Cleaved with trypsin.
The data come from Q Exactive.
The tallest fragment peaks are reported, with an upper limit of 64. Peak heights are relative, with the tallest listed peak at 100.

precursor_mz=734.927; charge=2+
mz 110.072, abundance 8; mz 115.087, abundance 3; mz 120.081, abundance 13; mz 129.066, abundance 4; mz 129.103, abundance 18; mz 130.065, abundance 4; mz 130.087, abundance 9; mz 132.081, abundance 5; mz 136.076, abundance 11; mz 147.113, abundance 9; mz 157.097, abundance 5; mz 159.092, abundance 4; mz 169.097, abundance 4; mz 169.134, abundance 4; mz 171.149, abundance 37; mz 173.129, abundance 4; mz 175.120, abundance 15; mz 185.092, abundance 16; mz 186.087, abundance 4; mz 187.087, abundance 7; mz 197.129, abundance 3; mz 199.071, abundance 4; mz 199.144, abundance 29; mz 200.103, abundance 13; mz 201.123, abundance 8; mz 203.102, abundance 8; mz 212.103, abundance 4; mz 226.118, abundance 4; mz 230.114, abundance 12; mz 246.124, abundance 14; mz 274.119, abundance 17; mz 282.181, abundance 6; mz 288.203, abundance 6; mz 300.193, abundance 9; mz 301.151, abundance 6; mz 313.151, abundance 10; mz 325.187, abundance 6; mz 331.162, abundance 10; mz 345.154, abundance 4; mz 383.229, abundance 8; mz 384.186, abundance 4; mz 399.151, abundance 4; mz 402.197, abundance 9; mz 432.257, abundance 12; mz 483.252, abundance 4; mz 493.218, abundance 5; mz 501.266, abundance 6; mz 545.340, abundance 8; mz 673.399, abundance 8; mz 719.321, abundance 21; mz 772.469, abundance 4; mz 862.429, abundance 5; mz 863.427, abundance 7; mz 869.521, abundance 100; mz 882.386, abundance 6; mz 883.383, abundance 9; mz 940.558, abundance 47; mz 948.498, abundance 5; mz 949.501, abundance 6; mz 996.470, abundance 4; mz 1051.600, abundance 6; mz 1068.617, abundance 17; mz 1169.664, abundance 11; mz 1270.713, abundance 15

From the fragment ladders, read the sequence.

The neutral mass calculated from the precursor m/z 734.927 and charge 2+ is 1467.839 Da.

y series from the C-terminal end, starting value H2O + H+ (19.018):
y1 175.120: +156.102 = R
y2 288.203: +113.083 = L/I
y4 432.257: +144.054 = a gap consistent with G + S
y5 545.340: +113.083 = L/I
y6 673.399: +128.059 = Q
y7 772.469: +99.070 = V
y8 869.521: +97.052 = P
y9 940.558: +71.037 = A
y10 1068.617: +128.059 = Q
y11 1169.664: +101.047 = T
y12 1270.713: +101.049 = T
Delta (MH+ - last y): 198.13 = a mass that would fit V + V

b ladder, read from the N-terminal end, beginning with a proton (1.007):
b2 199.144: +198.137 = a mass that would fit V + V
b3 300.193: +101.049 = T

Together the steps give [gap 198.137]TTQAPVQL[gap 144.054]LR, with each open stretch written as its mass. L = Leu or Ile.

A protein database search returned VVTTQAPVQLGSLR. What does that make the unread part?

VV accounts for the 198.137 gap (calc. 198.137).
GS accounts for the 144.054 gap (calc. 144.053).
Total: 1467.841 Da calculated, 1467.839 Da from the precursor.

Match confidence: 0.99
Identified fragments:
y8: 869.521
y9: 940.558
a2: 171.149
b2: 199.144
y10: 1068.617
TT-H2O internal: 185.092
y12: 1270.713
y1: 175.120
QA internal: 200.103
TQ internal: 230.114
y4: 432.257
y11: 1169.664
TTQ-H2O internal: 313.151
TTQ internal: 331.162
b3: 300.193
TTQA internal: 402.197
y6: 673.399
VT internal: 201.123
y5: 545.340
TT internal: 203.102
b4-H2O: 383.229
TQA internal: 301.151
PVQ internal: 325.187
y2: 288.203
y10-NH3: 1051.600
b3-H2O: 282.181
VT-CO internal: 173.129
PV-CO internal: 169.134
AP internal: 169.097
y7: 772.469
TQ-H2O internal: 212.103
PV internal: 197.129